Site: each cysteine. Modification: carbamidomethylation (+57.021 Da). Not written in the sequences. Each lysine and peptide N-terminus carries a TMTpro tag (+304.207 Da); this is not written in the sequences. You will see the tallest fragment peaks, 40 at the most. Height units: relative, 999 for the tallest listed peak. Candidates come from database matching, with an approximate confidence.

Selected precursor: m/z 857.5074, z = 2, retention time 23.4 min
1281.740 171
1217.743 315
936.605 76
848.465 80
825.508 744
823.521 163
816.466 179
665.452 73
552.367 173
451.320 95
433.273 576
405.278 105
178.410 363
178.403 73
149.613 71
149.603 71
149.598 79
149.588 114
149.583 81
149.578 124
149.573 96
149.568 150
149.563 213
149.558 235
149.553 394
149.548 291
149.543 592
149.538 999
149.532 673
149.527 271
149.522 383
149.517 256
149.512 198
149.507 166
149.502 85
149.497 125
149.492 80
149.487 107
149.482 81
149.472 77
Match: QPM(+15.99)TLGTITK [0.99]
Modifications: oxidation on M3
Precursor mass error: +0.6 ppm
Matched intensity: 27%
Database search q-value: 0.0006
From protein: BCAS3 microtubule associated cell migration factor (BCAS3, Q9H6U6)
Organism: Homo sapiens
Neutral mass: 1713.000 Da
Matched peaks: a(1) = 405.278 | b(1) = 433.273 | y(1) = 451.320 | y(2) = 552.367 | y(3) = 665.452 | y(5) = 823.521 | precursor-CH4SO^2 = 825.508 | y(6) = 936.605 | y(9)-CH4SO = 1217.743 | y(9) = 1281.740

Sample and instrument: The sample is from Homo sapiens. Protein cleavage by trypsin. Instrument and fragmentation method: Orbitrap Fusion Lumos, HCD.